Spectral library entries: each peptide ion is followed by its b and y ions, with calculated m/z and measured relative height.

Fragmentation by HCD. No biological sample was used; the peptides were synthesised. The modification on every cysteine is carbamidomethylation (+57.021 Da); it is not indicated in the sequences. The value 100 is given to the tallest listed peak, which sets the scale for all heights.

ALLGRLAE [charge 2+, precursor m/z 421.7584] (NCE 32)
[
[148.0604 5] <y_1>
[185.1284 16] <b_2>
[219.0975 1] <y_2>
[329.6978 2] <y_6 2+>
[488.2827 1] <y_4>
[511.3351 7] <b_5>
[545.3042 46] <y_5>
[624.4191 1] <b_6>
[658.3882 100] <y_6>
[695.4563 2] <b_7>
[771.4723 4] <y_7>
]

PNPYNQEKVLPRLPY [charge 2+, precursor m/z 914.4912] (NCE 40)
[
[182.0812 20] <y_1>
[212.1030 83] <b_2>
[279.1339 44] <y_2>
[548.3191 8] <y_4>
[645.3719 100] <y_5>
[678.8853 6] <y_11 2+>
[758.4559 61] <y_6>
[857.5244 49] <y_7>
[985.6193 46] <y_8>
[1114.6619 39] <y_9>
[1242.7205 17] <y_10>
[1356.7634 27] <y_11>
[1519.8268 7] <y_12>
[1616.8795 23] <y_13>
]

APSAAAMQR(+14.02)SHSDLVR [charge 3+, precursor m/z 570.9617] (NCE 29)
[
[169.0972 12] <b_2>
[175.1190 3] <y_1>
[256.1292 6] <b_3>
[327.1663 8] <b_4>
[387.2714 5] <y_3>
[398.2034 3] <b_5>
[492.2727 1] <y_8 2+>
[556.3020 4] <y_9 2+>
[621.8222 12] <y_10 2+>
[657.3408 25] <y_11 2+>
[692.8593 35] <y_12 2+>
[728.3779 30] <y_13 2+>
[771.8939 100] <y_14 2+>
[820.4203 9] <y_15 2+>
]

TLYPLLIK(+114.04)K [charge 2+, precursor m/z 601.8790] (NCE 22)
[
[147.1128 3] <y_1>
[215.1390 46] <b_2>
[378.2024 29] <b_3>
[389.2507 3] <y_2>
[413.2815 28] <y_6 2+>
[475.2551 1] <b_4>
[494.8131 85] <y_7 2+>
[502.3347 5] <y_3>
[588.3392 2] <b_5>
[615.4188 4] <y_4>
[701.4232 3] <b_6>
[728.5029 3] <y_5>
[814.5073 1] <b_7>
[825.5557 100] <y_6>
[988.6190 35] <y_7>
[1056.6451 2] <b_8>
]

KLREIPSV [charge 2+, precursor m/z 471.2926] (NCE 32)
[
[118.0863 18] <y_1>
[205.1183 11] <y_2>
[302.1711 64] <y_3>
[320.7107 9] <b_5 2+>
[369.2371 35] <b_6 2+>
[398.2874 3] <b_3>
[412.7531 38] <b_7 2+>
[415.2551 3] <y_4>
[527.3300 21] <b_4>
[640.4141 100] <b_5>
[700.3988 13] <y_6>
[813.4828 20] <y_7>
[824.4988 19] <b_7>
]

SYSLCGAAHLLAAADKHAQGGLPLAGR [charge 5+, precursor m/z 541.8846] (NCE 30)
[
[175.1190 13] <y_1>
[232.1404 9] <y_2>
[251.1026 39] <b_2>
[257.1608 91] <y_5 2+>
[303.1775 65] <y_3>
[313.7029 1] <y_6 2+>
[338.1347 17] <b_3>
[416.2616 49] <y_4>
[451.2187 2] <b_4>
[464.2565 1] <y_14 3+>
[513.3143 100] <y_5>
[538.8016 9] <y_11 2+>
[543.9399 3] <b_16 3+>
[587.2897 4] <b_11 2+>
[602.8491 14] <y_12 2+>
[632.6902 3] <y_19 3+>
[656.3693 4] <y_20 3+>
[695.8811 6] <y_14 2+>
[699.0555 19] <y_22 3+>
[731.3997 10] <y_15 2+>
[740.4413 10] <y_8>
[752.3990 47] <y_23 3+>
[766.9182 17] <y_16 2+>
[815.4063 14] <b_16 2+>
[823.4603 15] <y_17 2+>
[868.4999 7] <y_9>
[873.4589 3] <y_26 3+>
[880.0023 10] <y_18 2+>
[939.5370 10] <y_10>
[1076.5959 2] <y_11>
]

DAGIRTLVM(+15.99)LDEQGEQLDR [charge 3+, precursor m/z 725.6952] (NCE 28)
[
[175.1190 18] <y_1>
[187.0713 11] <b_2>
[244.0928 10] <b_3>
[290.1459 18] <y_2>
[357.1768 6] <b_4>
[364.2085 2] <b_7 2+>
[403.2299 16] <y_3>
[413.7427 8] <b_8 2+>
[423.2092 7] <y_7 2+>
[487.2604 38] <b_9 2+>
[513.2780 7] <b_5>
[531.2885 23] <y_4>
[543.8024 7] <b_10 2+>
[601.3159 15] <b_11 2+>
[614.3256 1] <b_6>
[660.3311 16] <y_5>
[665.8372 6] <b_12 2+>
[675.3037 3] <y_11 2+>
[717.3526 100] <y_6>
[727.4097 28] <b_7>
[729.8665 2] <b_13 2+>
[758.3772 8] <b_14 2+>
[822.8985 5] <b_15 2+>
[826.4781 69] <b_8>
[845.4112 43] <y_7>
[909.9543 6] <y_15 2+>
[966.4964 2] <y_16 2+>
[973.5135 43] <b_9>
[974.4537 43] <y_8>
[995.0071 13] <y_17 2+>
[1086.5975 14] <b_10>
[1089.4807 27] <y_9>
[1201.6245 12] <b_11>
[1202.5648 15] <y_10>
[1330.6671 8] <b_12>
]

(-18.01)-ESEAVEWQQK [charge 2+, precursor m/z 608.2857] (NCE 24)
[
[147.1128 7] <y_1>
[199.0713 2] <b_2>
[275.1714 6] <y_2>
[328.1139 26] <b_3>
[399.1510 79] <b_4>
[403.2299 9] <y_3>
[409.2138 3] <y_6 2+>
[444.7323 3] <y_7 2+>
[498.2195 33] <b_5>
[509.2536 1] <y_8 2+>
[589.3093 36] <y_4>
[627.2620 12] <b_6>
[718.3519 100] <y_5>
[813.3414 3] <b_7>
[817.4203 26] <y_6>
[888.4574 7] <y_7>
[1069.4585 2] <b_9>
]

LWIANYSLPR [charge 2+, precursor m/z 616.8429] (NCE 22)
[
[175.1190 1] <y_1>
[272.1717 46] <y_2>
[300.1707 100] <b_2>
[375.2007 1] <y_6 2+>
[385.2558 7] <y_3>
[413.2547 27] <b_3>
[467.2613 7] <y_8 2+>
[472.2878 19] <y_4>
[484.2918 11] <b_4>
[560.3009 13] <y_9 2+>
[598.3348 7] <b_5>
[635.3511 33] <y_5>
[749.3940 31] <y_6>
[761.3981 3] <b_6>
[820.4312 63] <y_7>
[848.4301 3] <b_7>
[933.5153 90] <y_8>
[961.5142 3] <b_8>
[1119.5946 3] <y_9>
]

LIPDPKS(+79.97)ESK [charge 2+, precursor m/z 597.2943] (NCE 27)
[
[147.1128 1] <y_1>
[227.1754 15] <b_2>
[234.1448 4] <y_2>
[378.1704 4] <y_6 2+>
[484.2102 100] <y_8 2+>
[530.1858 1] <y_4>
[540.7523 3] <y_9 2+>
[755.3335 17] <y_6>
[967.4132 33] <y_8>
]